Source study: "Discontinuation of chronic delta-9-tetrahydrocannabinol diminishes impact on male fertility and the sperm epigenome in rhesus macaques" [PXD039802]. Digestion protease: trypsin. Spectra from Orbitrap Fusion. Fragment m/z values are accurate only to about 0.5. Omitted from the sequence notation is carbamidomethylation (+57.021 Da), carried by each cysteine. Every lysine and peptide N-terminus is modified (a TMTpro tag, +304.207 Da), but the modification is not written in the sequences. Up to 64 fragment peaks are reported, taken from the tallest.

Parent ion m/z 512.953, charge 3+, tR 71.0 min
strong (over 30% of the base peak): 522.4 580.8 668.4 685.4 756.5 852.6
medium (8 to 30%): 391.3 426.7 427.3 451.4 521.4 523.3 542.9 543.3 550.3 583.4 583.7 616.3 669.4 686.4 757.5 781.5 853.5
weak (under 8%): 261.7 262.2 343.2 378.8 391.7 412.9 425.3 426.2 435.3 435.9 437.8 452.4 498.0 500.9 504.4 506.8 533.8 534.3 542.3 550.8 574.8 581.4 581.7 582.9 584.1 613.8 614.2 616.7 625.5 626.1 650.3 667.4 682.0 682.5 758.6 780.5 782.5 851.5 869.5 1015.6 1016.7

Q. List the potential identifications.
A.
1) SEFIAYPHLR (confidence 99%)

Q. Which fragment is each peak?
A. {"y3": 425.3, "y4": 522.4, "y5": 685.4, "y6": 756.5, "y6^2": 378.8, "y7": 869.5, "y7^2": 435.3, "b2": 521.4, "b3": 668.4, "b4": 781.5, "b4^2": 391.3, "b5": 852.6, "b6": 1015.6, "b8^2": 625.5, "b9^2": 682.0, "b8-18^2": 616.3, "y4+i": 523.3, "b3+i": 669.4, "y5+i": 686.4, "y6+i": 757.5, "b4+i": 782.5, "b5+i": 853.5}

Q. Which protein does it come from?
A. Cytochrome c oxidase subunit (LOC696956, A0A5F8AMM7), residues 69 to 78.

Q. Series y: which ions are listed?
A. y3, y4, y5, y6 and y7.